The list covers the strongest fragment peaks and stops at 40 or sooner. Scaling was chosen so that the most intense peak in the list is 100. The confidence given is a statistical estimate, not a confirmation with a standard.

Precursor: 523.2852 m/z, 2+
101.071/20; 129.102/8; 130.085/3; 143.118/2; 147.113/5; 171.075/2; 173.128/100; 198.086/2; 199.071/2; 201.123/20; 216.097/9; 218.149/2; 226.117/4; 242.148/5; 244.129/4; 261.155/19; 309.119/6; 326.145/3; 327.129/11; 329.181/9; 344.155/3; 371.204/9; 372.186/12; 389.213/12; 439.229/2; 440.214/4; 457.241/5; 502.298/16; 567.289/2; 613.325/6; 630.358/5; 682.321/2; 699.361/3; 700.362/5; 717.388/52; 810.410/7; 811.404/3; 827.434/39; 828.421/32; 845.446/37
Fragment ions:
* 147.113 = y1
* 261.155 = y2
* 389.213 = y3
* 502.298 = y4
* 630.358 = y5
* 717.388 = y6
* 845.446 = y7
* 201.123 = b2
* 329.181 = b3
* 129.102 = y1-H2O
* 130.085 = y1-NH3
* 244.129 = y2-NH3
* 371.204 = y3-H2O
* 372.186 = y3-NH3
* 613.325 = y5-NH3
* 700.362 = y6-NH3
* 827.434 = y7-H2O
* 828.421 = y7-NH3
* 173.128 = a2
* 198.086 = QS-H2O internal
* 216.097 = QS internal
* 242.148 = LQ internal
* 326.145 = QSQ-H2O internal
* 344.155 = QSQ internal
* 457.241 = LQSQ internal
* 101.071 = imm Q
Peptide candidates:
* SLQSQLQNK (99%)
Mods: none
Chemical formula: C43H76N14O16
Mass error: -0.5 ppm
Bond coverage: 7 of 8
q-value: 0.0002
Residues whose order the peaks leave open: S1-L2

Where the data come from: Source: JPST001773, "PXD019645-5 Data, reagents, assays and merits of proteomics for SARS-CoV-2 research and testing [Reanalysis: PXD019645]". Proteolytic enzyme: trypsin. Which instrument? Orbitrap Fusion Lumos.